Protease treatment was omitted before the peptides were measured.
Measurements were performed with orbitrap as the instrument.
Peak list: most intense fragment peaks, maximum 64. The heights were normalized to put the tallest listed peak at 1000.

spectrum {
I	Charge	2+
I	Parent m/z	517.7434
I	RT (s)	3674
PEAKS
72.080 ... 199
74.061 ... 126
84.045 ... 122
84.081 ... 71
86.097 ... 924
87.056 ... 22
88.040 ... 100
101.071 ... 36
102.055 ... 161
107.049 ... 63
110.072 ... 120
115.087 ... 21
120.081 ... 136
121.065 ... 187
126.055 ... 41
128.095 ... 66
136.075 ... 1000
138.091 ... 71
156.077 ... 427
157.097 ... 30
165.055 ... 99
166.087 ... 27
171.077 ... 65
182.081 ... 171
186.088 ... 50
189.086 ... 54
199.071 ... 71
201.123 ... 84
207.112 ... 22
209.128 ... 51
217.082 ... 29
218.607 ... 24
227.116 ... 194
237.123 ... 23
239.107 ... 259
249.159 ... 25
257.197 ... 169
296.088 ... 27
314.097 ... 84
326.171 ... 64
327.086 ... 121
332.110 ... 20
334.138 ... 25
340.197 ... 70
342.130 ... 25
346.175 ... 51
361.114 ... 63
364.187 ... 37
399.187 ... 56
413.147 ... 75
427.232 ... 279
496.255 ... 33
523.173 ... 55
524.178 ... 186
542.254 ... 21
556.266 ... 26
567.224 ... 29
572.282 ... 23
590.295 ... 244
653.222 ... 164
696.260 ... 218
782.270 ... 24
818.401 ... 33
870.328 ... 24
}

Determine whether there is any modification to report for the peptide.
No reportable modification.

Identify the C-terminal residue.
That is histidine (H).

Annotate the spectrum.
156.077 (y1 +H) | 227.116 (y2 +A) | 340.197 (y3 +L) | 427.232 (y4 +S) | 590.295 (y5 +Y) | 818.401 (y7 +DL) | 217.082 (b2 +ES) | 332.110 (b3 +D) | 572.282 (y5-H2O) | 199.071 (b2-H2O) | 314.097 (b3-H2O) | 102.055 (a1) | 189.086 (a2) | 201.123 (internal SL) | 346.175 (internal LYS-H2O) | 364.187 (internal LYS) | 84.045 (imm(E-H2O)) | 86.097 (imm(L/I)) | 88.040 (imm(D)) | 110.072 (imm(H)) | 136.075 (imm(Y))

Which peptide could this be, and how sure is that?
  ESDLYSLAH (99%)